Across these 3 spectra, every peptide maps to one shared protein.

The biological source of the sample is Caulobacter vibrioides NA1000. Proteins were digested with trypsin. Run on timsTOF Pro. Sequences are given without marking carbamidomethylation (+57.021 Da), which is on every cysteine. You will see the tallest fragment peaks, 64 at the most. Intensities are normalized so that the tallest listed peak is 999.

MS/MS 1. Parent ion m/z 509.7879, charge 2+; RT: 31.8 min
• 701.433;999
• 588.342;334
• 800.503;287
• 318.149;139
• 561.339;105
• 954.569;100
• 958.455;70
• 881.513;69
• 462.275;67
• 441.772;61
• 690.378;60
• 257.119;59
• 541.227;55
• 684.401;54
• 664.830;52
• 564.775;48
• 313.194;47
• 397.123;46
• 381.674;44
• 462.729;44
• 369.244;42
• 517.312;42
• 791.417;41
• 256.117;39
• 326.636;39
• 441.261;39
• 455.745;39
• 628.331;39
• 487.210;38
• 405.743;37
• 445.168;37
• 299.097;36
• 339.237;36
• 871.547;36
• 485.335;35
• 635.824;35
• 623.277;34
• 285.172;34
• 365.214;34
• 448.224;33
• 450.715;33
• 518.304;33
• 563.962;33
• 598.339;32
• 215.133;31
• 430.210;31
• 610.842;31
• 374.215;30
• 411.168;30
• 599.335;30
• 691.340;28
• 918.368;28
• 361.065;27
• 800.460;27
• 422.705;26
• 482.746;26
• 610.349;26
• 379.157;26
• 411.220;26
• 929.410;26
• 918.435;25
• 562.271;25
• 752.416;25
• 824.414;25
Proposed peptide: M[+15.9949]AVLASLAAR, 0.99
Assignments: y5 at 517.312 | y6 at 588.342 | y7 at 701.433 | y8 at 800.503 | y9 at 871.547 | b3 at 318.149 | y7-17 at 684.401

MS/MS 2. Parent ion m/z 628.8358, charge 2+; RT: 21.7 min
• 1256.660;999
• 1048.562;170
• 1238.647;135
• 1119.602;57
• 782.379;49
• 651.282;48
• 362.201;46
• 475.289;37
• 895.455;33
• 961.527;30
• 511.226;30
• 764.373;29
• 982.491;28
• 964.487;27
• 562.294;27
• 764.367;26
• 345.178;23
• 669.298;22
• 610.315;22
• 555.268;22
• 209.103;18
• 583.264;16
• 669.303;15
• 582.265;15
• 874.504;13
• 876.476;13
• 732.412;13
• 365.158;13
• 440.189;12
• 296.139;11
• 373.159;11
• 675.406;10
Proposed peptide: HASSGAASLLSQK, 0.99
Assignments: y3 at 362.201 | y4 at 475.289 | y6 at 675.406 | y9 at 874.504 | y10 at 961.527 | y11 at 1048.562 | y12 at 1119.602 | b2 at 209.103 | b3 at 296.139 | b5 at 440.189 | b6 at 511.226 | b7 at 582.265 | b8 at 669.298 | b9 at 782.379 | b10 at 895.455 | b11 at 982.491 | y3-17 at 345.178 | b4-18 at 365.158 | b8-18 at 651.282 | b9-18 at 764.367 | b11-18 at 964.487 | precursor at 1256.660

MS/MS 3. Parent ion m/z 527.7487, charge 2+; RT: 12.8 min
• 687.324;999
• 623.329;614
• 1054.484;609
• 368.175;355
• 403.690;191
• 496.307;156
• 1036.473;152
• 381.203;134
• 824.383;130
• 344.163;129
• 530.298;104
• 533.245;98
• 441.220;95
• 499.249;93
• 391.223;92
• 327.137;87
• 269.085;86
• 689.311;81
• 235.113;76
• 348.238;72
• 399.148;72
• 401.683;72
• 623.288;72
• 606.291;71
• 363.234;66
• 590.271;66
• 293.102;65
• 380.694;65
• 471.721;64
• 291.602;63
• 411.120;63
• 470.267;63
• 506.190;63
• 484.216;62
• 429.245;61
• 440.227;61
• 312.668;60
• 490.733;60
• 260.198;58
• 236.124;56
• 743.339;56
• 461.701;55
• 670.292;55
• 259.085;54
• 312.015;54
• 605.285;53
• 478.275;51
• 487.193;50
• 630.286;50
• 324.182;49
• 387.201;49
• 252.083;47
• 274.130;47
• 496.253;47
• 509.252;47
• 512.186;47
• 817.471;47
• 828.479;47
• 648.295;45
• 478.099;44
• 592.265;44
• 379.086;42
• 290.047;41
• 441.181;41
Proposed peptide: VMHPGPM[+15.9949]NR, 0.99
Assignments: y4 at 533.245 | y5 at 590.271 | y6 at 687.324 | y6^2 at 344.163 | y7 at 824.383 | b3 at 368.175 | y6-64 at 623.329 | y6-17 at 670.292 | precursor at 1054.484

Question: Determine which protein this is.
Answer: Aspartate carbamoyltransferase catalytic subunit (pyrB, Q9A5K4).

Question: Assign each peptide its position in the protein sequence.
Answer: HASSGAASLLSQK (129-141), VMHPGPMNR (280-288), MAVLASLAAR (317-326).

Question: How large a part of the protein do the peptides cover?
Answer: The protein has 332 residues and they cover 32 of them (10%).